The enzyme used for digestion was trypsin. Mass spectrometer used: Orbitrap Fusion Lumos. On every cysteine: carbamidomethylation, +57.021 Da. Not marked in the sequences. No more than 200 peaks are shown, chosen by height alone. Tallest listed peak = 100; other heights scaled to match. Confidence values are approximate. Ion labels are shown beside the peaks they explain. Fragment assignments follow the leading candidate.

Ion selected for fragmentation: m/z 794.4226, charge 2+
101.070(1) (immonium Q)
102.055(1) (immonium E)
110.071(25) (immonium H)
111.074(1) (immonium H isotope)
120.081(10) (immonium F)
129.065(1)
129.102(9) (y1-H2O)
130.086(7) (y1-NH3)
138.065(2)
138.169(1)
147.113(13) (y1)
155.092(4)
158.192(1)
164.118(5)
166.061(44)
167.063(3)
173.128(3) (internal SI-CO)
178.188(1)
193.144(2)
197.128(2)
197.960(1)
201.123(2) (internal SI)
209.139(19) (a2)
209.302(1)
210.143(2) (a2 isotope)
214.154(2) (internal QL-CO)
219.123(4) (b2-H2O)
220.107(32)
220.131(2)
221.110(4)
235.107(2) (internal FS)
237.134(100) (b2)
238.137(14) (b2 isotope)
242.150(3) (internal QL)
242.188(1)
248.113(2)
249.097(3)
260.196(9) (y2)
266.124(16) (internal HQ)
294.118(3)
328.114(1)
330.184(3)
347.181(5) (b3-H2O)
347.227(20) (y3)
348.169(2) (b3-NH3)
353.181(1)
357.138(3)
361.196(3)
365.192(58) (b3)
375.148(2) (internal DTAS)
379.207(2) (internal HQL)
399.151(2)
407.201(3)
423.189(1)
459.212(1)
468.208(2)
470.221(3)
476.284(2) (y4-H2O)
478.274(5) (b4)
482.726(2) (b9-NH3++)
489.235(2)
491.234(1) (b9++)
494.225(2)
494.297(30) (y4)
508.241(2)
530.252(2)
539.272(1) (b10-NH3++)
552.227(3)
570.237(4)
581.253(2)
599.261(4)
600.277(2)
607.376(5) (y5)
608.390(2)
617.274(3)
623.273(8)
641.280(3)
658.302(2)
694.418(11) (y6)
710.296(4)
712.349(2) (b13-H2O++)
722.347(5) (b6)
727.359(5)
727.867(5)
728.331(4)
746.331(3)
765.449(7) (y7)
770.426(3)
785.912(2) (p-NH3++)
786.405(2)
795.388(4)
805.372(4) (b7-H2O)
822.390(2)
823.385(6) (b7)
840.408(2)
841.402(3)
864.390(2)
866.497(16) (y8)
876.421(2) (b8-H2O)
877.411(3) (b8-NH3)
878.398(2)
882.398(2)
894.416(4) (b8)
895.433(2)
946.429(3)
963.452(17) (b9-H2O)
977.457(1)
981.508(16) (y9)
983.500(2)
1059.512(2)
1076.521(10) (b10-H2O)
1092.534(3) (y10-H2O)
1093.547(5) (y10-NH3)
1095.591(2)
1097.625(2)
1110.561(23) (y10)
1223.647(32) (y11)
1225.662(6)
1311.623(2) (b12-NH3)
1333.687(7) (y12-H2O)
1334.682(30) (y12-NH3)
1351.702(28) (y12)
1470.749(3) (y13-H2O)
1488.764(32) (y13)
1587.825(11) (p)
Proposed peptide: VHQLEDTASIFSLK
Assignment confidence: 0.80
Alternative assignments: VHQLEDTASLFSLK (prob. 0.20)
Mass alone cannot separate the I and L versions.
Measured neutral mass: 1586.831 Da